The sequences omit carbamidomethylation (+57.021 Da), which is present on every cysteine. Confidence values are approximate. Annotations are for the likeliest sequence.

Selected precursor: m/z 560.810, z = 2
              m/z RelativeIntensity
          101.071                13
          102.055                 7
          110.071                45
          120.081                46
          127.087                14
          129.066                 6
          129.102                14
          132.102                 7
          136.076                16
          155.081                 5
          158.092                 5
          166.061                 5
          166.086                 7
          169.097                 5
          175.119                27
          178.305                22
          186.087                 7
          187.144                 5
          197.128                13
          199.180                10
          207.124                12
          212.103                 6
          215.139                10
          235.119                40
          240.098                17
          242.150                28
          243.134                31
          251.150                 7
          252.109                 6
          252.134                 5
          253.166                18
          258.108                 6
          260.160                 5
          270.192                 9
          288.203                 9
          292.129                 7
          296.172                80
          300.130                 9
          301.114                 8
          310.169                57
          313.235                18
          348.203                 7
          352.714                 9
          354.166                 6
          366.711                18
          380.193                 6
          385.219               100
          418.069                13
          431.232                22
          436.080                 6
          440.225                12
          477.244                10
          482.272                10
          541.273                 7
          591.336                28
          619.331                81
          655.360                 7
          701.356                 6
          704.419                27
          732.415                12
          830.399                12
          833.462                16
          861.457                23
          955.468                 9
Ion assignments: y1 +L = 132.102, y2 +Q = 260.160, b2 +IR = 270.192, b3 +D = 385.219, b4 +P = 482.272, b5 +H = 619.331, b5^2 = 310.169, b6 +L = 732.415, b6^2 = 366.711, b7 +E = 861.457, b7^2 = 431.232, y2-H2O = 242.150, y2-NH3 = 243.134, b2-NH3 = 253.166, a5 = 591.336, a6 = 704.419, a7 = 833.462, int. PHL = 348.203, int. HLE = 380.193, int. PHLE = 477.244, Q immonium = 101.071, E immonium = 102.055, H immonium = 110.071
Matches:
* IRDPHLEQL [99%]
Modified residues: none
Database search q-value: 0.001
Neutral mass: 1119.605 Da
Cleavage: one end was not made by the enzyme

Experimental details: The sample was sourced from Scylla paramamosain. Cleaved with trypsin. Tandem mass spectra were obtained on Orbitrap Fusion Lumos by means of HCD fragmentation.